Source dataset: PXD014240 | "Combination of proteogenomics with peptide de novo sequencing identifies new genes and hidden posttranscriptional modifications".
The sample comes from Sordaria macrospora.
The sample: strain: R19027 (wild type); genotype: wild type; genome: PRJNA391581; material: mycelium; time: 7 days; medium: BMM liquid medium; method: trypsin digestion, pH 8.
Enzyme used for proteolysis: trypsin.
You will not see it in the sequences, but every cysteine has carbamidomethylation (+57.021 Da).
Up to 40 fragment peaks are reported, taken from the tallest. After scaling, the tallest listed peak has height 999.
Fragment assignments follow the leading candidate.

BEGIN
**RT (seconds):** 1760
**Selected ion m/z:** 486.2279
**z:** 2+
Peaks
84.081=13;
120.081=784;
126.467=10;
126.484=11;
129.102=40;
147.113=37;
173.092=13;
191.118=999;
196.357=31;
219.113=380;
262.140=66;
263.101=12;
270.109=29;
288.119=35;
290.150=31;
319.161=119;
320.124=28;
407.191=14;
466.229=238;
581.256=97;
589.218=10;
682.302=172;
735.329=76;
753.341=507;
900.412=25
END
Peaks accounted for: y1 at 147.11; y2 at 262.14; y3 at 319.16; y4 at 466.23; y5 at 581.26; y6 at 682.30; y7 at 753.34; y8 at 900.41; b2 at 219.11; b3 at 290.15; y1-H2O at 129.10; y7-H2O at 735.33; a2 at 191.12; internal-AT at 173.09; internal-DF at 263.10; internal-ATD-H2O at 270.11; internal-ATD at 288.12; internal-DFG at 320.12; Imm-K-NH3 at 84.08; Imm-F at 120.08
Putative IDs: {"AFATDFGDK": "near certain, 99%"}
Chemical formula: C44H62N10O15
Theoretical neutral mass: 970.4396 Da
Matched intensity: 98%
Observed mass: 970.441 Da
Order not fixed by the main ion series: none